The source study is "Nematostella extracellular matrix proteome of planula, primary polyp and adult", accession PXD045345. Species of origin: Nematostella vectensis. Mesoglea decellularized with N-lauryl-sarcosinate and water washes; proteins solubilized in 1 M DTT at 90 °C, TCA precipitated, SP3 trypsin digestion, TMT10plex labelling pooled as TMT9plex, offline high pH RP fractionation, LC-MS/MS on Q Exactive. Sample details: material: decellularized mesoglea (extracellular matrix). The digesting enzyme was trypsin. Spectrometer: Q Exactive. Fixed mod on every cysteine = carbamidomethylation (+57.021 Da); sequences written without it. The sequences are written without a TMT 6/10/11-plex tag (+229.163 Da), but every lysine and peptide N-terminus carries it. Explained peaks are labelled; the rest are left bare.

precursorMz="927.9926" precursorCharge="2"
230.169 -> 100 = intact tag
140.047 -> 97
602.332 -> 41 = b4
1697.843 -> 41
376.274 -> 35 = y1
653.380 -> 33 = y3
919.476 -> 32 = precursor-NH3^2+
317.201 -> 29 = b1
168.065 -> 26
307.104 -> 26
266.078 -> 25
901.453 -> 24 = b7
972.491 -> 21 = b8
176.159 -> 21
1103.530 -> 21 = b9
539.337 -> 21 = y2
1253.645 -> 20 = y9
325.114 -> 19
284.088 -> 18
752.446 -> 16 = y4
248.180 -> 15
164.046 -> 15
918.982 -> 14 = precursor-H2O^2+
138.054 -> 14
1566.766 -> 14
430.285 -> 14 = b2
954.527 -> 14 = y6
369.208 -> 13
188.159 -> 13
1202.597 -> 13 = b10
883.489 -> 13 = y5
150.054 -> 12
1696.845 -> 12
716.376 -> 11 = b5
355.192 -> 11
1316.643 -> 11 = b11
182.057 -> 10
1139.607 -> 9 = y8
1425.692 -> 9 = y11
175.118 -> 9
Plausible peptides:
1) SLGDNGQAMVNYK: 99%
PTMs: only the fixed ones
Neutral mass: 1853.971 Da
Order taken from the database: G3-D4, G6-Q7